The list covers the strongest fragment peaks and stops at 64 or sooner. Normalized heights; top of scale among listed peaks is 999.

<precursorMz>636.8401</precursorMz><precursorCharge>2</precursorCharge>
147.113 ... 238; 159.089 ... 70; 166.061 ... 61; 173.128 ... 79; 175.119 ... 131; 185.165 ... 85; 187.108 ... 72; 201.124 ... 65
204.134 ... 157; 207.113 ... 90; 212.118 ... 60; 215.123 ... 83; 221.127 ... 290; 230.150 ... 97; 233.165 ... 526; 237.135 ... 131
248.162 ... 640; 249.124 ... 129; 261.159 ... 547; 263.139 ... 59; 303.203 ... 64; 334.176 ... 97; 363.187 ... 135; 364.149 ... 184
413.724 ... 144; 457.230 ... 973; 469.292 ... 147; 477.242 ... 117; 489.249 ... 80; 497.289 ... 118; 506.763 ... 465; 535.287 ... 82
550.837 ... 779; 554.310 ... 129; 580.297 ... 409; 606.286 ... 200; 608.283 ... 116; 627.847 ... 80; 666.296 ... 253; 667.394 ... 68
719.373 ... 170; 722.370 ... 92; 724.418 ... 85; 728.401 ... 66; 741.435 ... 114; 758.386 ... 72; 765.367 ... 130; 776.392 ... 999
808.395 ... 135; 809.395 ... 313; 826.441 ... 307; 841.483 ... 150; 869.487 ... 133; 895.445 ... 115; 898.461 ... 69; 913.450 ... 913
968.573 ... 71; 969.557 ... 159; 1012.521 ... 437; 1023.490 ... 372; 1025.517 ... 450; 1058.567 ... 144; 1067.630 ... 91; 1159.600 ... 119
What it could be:
* IFVHGLGWDTK - very high
Mods: none
Calculated mass: 1271.6663 Da
Mass error: -0.5 ppm
Explained intensity: 59%
Bonds covered: 10 of 10
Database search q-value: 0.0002
Ions assigned: 147.113 [y1] | 248.162 [y2] | 363.187 [y3] | 606.286 [y5] | 719.373 [y6] | 776.392 [y7] | 913.450 [y8] | 457.230 [y8^2] | 1012.521 [y9] | 506.763 [y9^2] | 1159.600 [y10] | 580.297 [y10^2] | 261.159 [b2] | 497.289 [b4] | 554.310 [b5] | 667.394 [b6] | 724.418 [b7] | 1025.517 [b9] | 230.150 [y2-H2O] | 758.386 [y7-H2O] | 895.445 [y8-H2O] | 233.165 [a2] | 469.292 [a4] | 237.135 [int. VH] | 159.089 [imm W]

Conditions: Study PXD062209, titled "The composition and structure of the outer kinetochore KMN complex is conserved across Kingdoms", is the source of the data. Organism: Arabidopsis thaliana. Affinity purification coupled to mass spectrometry in Arabidopsis cell suspension cultures was used to define the composition of the outer kinetochore KMN complex in plants. DSN1, CSM1 (N- and C-terminal GSrhino fusions) and KNL1 (N-terminal fusion) served as baits, each purified in triplicate. Interactors were filtered against a large control AP-MS dataset of non-related baits. Sample details: material: cell suspension culture; extract: GSrhino affinity purification, on-bead digest. The digesting enzyme was trypsin. Run on Q Exactive.